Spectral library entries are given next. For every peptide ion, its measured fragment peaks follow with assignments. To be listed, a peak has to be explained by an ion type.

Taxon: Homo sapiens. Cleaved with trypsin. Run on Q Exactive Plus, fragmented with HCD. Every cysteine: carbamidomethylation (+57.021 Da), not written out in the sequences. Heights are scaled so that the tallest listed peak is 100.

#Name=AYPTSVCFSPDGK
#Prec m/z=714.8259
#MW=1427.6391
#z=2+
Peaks
> 120.081(15) (imm F)
> 129.102(27) (y(1)-H2O)
> 130.086(13) (y(1)-NH3)
> 136.075(92) (imm Y)
> 147.113(17) (y(1))
> 171.112(32) (int PT-CO)
> 199.107(26) (int PT)
> 204.134(35) (y(2))
> 207.112(69) (a(2))
> 235.107(20) (b(2))
> 268.129(17) (int PTS-H2O)
> 286.139(7) (int PTS)
> 416.212(32) (y(4))
> 503.245(20) (y(5))
> 597.775(100) (y(11)(2+))
> 650.312(18) (y(6))
> 810.344(49) (y(7))
> 909.411(23) (y(8))
> 996.441(55) (y(9))
> 1097.495(39) (y(10))
> 1194.545(40) (y(11))
Confidence: very high

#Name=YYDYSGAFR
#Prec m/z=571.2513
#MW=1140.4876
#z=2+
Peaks
> 120.081(8) (imm F)
> 136.075(100) (imm Y)
> 175.119(8) (y(1))
> 251.102(3) (int YS)
> 279.096(4) (int YD)
> 299.138(45) (a(2))
> 305.161(2) (y(2)-NH3)
> 327.133(5) (b(2))
> 442.160(8) (b(3))
> 450.246(8) (y(4))
> 537.277(17) (y(5))
> 700.340(27) (y(6))
> 797.357(2) (y(7)-H2O)
> 815.366(56) (y(7))
> 978.427(14) (y(8))
Confidence: very high

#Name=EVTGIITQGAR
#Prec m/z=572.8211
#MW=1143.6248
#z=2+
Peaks
> 84.045(13) (imm E-H2O)
> 86.097(89) (imm L/I)
> 102.055(20) (a(1))
> 159.077(4) (int TG)
> 175.119(30) (y(1))
> 201.123(63) (a(2))
> 211.108(9) (b(2)-H2O)
> 215.140(12) (int IT)
> 229.118(20) (b(2))
> 258.144(6) (int VTG)
> 272.161(13) (int TGI)
> 303.178(9) (y(3))
> 312.156(11) (b(3)-H2O)
> 369.177(23) (b(4)-H2O)
> 431.236(12) (y(4))
> 532.284(53) (y(5))
> 645.367(100) (y(6))
> 758.450(13) (y(7))
> 815.471(41) (y(8))
> 916.519(59) (y(9))
Confidence: very high

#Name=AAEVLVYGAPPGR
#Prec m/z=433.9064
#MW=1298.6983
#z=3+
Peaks
> 136.075(100) (imm Y)
> 143.081(6) (b(2))
> 175.119(13) (y(1))
> 213.626(18) (y(4)(2+))
> 272.124(11) (b(3))
> 329.193(11) (y(3))
> 426.246(39) (y(4))
> 554.303(27) (y(6))
> 717.366(11) (y(7))
Confidence: very high

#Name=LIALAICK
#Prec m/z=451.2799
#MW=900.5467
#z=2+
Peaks
> 84.081(7) (imm K-NH3)
> 86.097(100) (imm L/I)
> 129.102(9) (y(1)-H2O)
> 130.086(4) (y(1)-NH3)
> 147.113(7) (y(1))
> 157.133(5) (int IA-CO)
> 185.128(4) (int IA)
> 199.180(38) (a(2))
> 227.175(10) (b(2))
> 256.166(7) (int ALA)
> 298.211(4) (b(3))
> 307.143(13) (y(2))
> 369.249(2) (int IALA)
> 420.226(7) (y(3))
> 491.263(6) (y(4))
> 604.347(5) (y(5))
> 675.385(26) (y(6))
Confidence: very high